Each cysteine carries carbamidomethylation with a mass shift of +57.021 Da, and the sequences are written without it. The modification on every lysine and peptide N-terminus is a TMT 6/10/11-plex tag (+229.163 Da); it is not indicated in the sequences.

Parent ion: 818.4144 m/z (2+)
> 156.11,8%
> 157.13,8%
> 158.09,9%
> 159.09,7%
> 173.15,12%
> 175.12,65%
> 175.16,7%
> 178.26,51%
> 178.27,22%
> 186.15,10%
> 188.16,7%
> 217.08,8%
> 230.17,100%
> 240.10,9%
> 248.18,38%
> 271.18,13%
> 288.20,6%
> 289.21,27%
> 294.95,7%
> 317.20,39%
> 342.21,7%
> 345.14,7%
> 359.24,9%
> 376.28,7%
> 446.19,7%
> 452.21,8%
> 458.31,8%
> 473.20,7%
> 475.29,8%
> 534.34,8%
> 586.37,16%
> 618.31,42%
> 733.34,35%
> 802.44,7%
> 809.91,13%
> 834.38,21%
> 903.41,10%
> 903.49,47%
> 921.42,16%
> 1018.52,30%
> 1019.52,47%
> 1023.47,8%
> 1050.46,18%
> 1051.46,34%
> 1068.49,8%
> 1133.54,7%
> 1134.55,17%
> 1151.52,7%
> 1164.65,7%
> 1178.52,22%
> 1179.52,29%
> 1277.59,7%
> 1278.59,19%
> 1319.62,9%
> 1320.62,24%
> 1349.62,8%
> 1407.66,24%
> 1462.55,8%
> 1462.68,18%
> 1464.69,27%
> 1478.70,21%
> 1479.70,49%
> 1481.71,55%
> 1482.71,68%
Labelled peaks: 175.12 (y1+); 288.20 (y2+); 359.24 (y3+); 458.31 (y4+); 586.37 (y5+); 802.44 (y7+); 903.49 (y8+); 1018.52 (y9+); 1133.54 (y10+); 1319.62 (y11+); 317.20 (b1+); 618.31 (b3+); 733.34 (b4+); 834.38 (b5+); 921.42 (b6+); 1050.46 (b7+); 1178.52 (b8+); 1277.59 (b9+); 158.09 (y1-NH3+); 271.18 (y2-NH3+); 342.21 (y3-NH3+); 903.41 (b6-H2O+); 289.21 (a1+); 475.29 (a2+); 345.14 (internal SEQ); 446.19 (internal TSEQ); 159.09 (immonium W); 230.17 (cleaved tag); 1179.52 (b8+ iso1)
Call: SWDDTSEQVALR
Match confidence: 0.99
Mods: only the fixed ones
Intensity explained: 48%
Protein match: Inter-alpha-trypsin inhibitor heavy chain H5 isoform X2 (Itih5, A0A8C2LCJ3)
Residues: 23-34
Residues whose order the peaks leave open: none

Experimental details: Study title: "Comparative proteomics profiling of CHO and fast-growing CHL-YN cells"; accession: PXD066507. The sample analysed here came from Cricetulus griseus. Experimental condition: tmt channels: CHO-K1-IgG cells, CHL-YN-IgG cells, lung tissue (triplicates); fraction: 23. Digested with trypsin. Note that the data were acquired on Orbitrap Fusion Lumos with HCD fragmentation.